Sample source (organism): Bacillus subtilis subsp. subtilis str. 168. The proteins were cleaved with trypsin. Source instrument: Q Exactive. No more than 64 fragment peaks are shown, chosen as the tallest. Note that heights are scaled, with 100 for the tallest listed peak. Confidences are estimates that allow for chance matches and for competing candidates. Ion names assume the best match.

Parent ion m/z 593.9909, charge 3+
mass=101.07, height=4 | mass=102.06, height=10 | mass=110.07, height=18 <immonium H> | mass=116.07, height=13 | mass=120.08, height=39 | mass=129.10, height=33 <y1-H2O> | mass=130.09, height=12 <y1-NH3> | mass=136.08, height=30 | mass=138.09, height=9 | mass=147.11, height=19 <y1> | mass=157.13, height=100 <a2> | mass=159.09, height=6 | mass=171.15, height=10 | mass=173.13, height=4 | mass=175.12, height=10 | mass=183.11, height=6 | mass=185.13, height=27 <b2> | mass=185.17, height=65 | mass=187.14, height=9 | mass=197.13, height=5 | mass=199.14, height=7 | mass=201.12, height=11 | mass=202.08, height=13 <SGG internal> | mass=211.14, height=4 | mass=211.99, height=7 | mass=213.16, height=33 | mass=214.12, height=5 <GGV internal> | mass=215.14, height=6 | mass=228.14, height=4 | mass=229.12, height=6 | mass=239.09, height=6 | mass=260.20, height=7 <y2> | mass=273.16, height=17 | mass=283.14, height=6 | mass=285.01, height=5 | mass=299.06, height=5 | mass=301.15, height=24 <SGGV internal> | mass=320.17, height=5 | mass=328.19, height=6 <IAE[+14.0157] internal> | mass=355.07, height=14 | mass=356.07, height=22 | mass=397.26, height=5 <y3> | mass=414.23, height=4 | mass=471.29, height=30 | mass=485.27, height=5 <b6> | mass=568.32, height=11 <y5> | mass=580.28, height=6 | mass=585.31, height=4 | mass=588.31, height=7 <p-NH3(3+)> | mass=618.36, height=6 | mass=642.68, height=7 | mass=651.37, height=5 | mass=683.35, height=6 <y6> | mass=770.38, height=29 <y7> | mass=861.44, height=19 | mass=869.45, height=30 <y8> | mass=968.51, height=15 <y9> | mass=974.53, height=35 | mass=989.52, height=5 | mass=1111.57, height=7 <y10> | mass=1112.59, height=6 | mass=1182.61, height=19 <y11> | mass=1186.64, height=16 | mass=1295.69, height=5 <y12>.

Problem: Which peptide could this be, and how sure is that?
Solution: ALSGGVIAE[+14.0157]VVSDGNHLK
P(correct): 0.90

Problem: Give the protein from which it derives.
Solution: Putative NADP-dependent oxidoreductase YfmJ (yfmJ, O34812), residues 70 to 87.

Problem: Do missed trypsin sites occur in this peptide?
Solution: There are none.